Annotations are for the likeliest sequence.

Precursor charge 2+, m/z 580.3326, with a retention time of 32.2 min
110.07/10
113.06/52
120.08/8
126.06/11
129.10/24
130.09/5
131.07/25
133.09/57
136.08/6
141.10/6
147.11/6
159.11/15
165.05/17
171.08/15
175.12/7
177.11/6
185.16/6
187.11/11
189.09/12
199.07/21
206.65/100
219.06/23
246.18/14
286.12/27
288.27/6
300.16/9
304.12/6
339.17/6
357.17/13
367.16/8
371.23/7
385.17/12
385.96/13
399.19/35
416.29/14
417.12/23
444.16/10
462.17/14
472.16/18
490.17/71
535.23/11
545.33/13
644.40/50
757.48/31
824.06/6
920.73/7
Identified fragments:
147.11,y1 +K
246.18,y2 +V
416.29,y4 +GI
545.33,y5 +E
644.40,y6 +V
757.48,y7 +I
304.12,b3 +ESS
129.10,y1-18
130.09,y1-17
199.07,b2-18
385.17,b4-18
189.09,a2
300.16,int. EGI
Call: ESSVIVEGIVK (99%)
Modified residues: none
Molecular formula: C51H90N12O18
Monoisotopic mass: 1158.6496 Da
Bonds covered: 7 of 10
From protein: Asparagine--tRNA ligase (asnS, Q8U4D3)
Observed mass: 1158.651 Da
Order not fixed by the main ion series: E1-S3, G8-I9

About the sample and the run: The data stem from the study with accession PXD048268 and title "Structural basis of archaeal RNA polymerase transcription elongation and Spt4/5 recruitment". organism=Pyrococcus furiosus. Conditions of this sample: material: His-tag affinity eluate from cell lysate; genotype: His-tagged rpoD (RNA polymerase subunit D); treatment: pulldown bait: His-tagged RNA polymerase; time: 12 hours growth; medium: half-strength SME with yeast extract, peptone, pyruvate; setting: 95 °C, anaerobic. The digestion used trypsin. Analysis was carried out on Q Exactive HF.